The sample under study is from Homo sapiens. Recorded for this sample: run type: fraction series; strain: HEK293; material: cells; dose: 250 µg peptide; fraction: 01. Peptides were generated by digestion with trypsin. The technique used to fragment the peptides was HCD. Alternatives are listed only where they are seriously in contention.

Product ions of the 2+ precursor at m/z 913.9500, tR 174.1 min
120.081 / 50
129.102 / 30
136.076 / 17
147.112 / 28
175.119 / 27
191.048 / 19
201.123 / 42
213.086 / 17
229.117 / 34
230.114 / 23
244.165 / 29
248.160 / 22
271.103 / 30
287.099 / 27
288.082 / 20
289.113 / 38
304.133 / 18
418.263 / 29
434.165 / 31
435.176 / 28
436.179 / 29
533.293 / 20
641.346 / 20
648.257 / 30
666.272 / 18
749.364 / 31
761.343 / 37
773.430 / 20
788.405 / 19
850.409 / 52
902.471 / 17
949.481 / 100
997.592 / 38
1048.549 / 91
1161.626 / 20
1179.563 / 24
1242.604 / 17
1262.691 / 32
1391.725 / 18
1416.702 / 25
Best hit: [Carbamyl]-STGFETLVVTSEDGITK
How sure: high
Modifications: carbamylation on the N-terminus | Calculated monoisotopic mass: 1825.8945 Da | Error: -5.0 ppm | Share of listed intensity explained: 61% | Protein match: Enoyl-CoA delta isomerase 2 (ECI2, O75521) | Protein positions: 136-152 | Species: Homo sapiens | Precursor neutral mass: 1825.885 Da | Order taken from the database: S1-G3, S11-E12, G14-I15
Peaks accounted for: immonium F (120.081) | y1-H2O (129.102) | y1 (147.112) | internal VT (201.123) | y2 (248.160) | b3-H2O (271.103) | b3 (289.113) | y4 (418.263) | b4 (436.179) | y5 (533.293) | b6-H2O (648.257) | b6 (666.272) | y7 (749.364) | b7-H2O (761.343) | y8 (850.409) | y9 (949.481) | y10 (1048.549) | y11 (1161.626) | y12 (1262.691) | y13 (1391.725)